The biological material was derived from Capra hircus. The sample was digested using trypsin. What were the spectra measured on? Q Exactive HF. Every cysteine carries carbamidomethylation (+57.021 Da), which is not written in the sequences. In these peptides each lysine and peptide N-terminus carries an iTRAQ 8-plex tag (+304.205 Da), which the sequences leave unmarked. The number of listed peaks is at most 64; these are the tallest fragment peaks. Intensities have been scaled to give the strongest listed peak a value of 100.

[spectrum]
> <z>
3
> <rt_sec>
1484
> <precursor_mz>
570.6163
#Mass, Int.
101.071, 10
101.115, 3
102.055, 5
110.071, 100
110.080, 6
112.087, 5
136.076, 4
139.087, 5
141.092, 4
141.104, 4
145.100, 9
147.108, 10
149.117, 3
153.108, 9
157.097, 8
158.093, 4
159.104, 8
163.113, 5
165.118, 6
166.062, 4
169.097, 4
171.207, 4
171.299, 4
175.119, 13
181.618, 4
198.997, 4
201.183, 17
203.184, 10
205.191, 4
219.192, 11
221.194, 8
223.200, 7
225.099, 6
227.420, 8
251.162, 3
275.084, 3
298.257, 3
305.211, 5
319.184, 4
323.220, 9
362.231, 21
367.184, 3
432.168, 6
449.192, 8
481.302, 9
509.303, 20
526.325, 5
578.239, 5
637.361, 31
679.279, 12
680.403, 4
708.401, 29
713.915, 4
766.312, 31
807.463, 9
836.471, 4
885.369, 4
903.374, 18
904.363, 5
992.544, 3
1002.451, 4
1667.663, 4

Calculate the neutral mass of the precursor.
1708.827 Da, the result of (m/z minus 1.00728) times 3.

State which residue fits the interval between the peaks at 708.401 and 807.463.
Here the gap is 99.062, a match for valine (V) with its residue mass of 99.068.

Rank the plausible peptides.
GFQAVHSTECGGR (confident)

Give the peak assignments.
101.071: Q immonium, 102.055: E immonium, 110.071: H immonium, 112.087: R-NH3 immonium, 158.093: y1-NH3, 175.119: y1, 225.099: y4++, 305.211: whole tag, 362.231: b1, 432.168: y4-NH3, 449.192: y4, 481.302: a2, 509.303: b2, 578.239: y5, 637.361: b3, 679.279: y6, 680.403: a4, 708.401: b4, 766.312: y7, 807.463: b5, 885.369: y8-H2O, 903.374: y8, 1002.451: y9

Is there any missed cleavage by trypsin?
Zero.

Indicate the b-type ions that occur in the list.
b1, b2, b3, b4 and b5.

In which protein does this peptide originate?
Metalloendopeptidase (TLL2, A0A452DUH1), residues 885 to 897 (shared; other genes: 8).

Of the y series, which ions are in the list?
y1, y4, y5, y6, y7, y8 and y9.